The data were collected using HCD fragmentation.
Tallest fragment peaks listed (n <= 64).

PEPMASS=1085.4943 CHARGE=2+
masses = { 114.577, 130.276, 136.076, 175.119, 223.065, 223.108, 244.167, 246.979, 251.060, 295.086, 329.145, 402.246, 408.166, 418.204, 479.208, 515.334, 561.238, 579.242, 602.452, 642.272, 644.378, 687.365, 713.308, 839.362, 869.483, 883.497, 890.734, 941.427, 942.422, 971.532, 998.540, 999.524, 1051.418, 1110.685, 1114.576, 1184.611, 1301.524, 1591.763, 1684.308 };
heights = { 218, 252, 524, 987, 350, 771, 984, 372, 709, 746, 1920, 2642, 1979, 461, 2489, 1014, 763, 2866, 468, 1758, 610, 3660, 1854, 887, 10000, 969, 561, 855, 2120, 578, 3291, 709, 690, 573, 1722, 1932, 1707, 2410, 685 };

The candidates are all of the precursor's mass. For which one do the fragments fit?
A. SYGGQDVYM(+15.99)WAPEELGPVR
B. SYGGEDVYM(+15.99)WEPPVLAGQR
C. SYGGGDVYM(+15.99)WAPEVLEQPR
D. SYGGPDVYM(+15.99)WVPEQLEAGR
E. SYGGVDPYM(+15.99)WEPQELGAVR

Candidate E, SYGGVDPYM(+15.99)WEPQELGAVR.

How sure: high
Identified fragments: 869.483 y(8); 998.540 y(9); 579.242 b(6); 402.246 y(4); 1591.763 y(13); 1184.611 y(10); 329.145 int GGVD; 1301.524 b(11); 515.334 y(5); 175.119 y(1); 839.362 b(8); 223.108 a(2); 561.238 b(6)-H2O; 644.378 y(6); 136.076 Imm-Y